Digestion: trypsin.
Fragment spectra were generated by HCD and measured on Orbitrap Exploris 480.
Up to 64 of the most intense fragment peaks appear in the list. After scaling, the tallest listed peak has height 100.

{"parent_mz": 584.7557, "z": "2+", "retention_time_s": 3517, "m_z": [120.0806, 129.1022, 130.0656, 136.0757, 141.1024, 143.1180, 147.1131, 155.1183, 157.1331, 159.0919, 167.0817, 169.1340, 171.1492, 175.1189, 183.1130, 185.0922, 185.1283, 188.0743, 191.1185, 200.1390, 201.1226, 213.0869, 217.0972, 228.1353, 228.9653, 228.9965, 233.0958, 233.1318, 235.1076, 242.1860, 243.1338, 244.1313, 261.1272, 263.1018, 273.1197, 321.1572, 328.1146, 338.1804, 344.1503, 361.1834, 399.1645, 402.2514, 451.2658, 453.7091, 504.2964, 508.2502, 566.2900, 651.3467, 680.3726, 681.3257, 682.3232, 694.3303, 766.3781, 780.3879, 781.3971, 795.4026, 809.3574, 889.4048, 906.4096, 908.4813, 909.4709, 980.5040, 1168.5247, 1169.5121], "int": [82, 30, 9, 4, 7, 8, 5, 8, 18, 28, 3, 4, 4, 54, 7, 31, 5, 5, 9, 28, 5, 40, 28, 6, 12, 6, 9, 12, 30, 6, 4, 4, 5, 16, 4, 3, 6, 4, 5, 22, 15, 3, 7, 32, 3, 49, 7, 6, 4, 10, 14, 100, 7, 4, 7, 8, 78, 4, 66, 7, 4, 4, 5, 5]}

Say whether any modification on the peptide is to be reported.
No, nothing to report.

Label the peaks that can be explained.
{"imm. F": 120.0806, "imm. W": 159.0919, "y1": 175.1189, "int DP-CO": 185.0922, "int DP": 213.0869, "a2": 235.1076, "b2": 263.1018, "y2-NH3": 273.1197, "int DPD": 328.1146, "y3": 361.1834, "int PDW": 399.1645, "y7++": 453.7091, "y4": 508.2502, "y5": 694.3303, "y6": 809.3574, "y7": 906.4096}

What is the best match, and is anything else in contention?
1) FDPDWFADR (99%)

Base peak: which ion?
m/z 694.3303 = y5; the last 5 residues (WFADR), charge 1+.